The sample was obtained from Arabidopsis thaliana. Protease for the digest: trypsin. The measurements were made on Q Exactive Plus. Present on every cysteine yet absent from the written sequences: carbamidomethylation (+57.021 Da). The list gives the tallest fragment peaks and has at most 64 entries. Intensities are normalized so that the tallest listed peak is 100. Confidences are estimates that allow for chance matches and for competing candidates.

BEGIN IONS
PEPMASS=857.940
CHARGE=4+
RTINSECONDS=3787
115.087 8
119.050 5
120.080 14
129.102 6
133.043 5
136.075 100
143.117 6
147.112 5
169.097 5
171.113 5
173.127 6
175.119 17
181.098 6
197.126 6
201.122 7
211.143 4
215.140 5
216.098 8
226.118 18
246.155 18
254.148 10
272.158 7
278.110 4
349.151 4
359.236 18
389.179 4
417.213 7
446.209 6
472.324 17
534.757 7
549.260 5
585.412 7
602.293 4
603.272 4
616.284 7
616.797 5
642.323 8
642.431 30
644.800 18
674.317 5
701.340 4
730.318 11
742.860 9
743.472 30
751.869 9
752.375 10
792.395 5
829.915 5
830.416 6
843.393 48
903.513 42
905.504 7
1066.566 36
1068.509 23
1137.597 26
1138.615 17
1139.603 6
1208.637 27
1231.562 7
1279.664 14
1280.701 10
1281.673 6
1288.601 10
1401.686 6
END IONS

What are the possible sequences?
ASAYAHELPQYGLTVGLTNYAAAYCTGLLLAR
Chance of being right: 99%
Alternatives: none close

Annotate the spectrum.
ion	m/z
Y immonium	136.08
b(8)	843.39
y(8)	903.51
y(9)	1066.57
y(6)	642.43
y(7)	743.47
y(11)	1208.64
y(10)	1137.60
b(10)	1068.51
y(3)	359.24
y(2)	246.16
b(12)++	644.80
internal PQ	226.12
y(1)	175.12
y(4)	472.32
y(12)	1279.66
b(7)	730.32
b(14)++ M+1	752.38
b(12)	1288.60
internal GLT-H2O	254.15
b(14)++	751.87
b(14)-H2O++	742.86
internal TN	216.10
b(11)++	616.28
b(11)	1231.56
b(10)++	534.76
internal GLT	272.16
internal TV	201.12
y(5)	585.41
b(13)	1401.69
internal LT-H2O	197.13
internal GL-CO	143.12
b(16)++ M+1	830.42
internal TV-CO	173.13
b(5)-H2O	446.21
internal LT	215.14
b(15)-H2O++	792.40
internal GL	171.11
b(16)++	829.92
C(cam) immonium	133.04
b(13)++	701.34
internal PQY	389.18
internal QYG	349.15
internal LP	211.14

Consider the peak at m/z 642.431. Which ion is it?
At m/z 642.431 the ion is y(6), which denotes the last 6 residues (GLLLAR), charge 1+.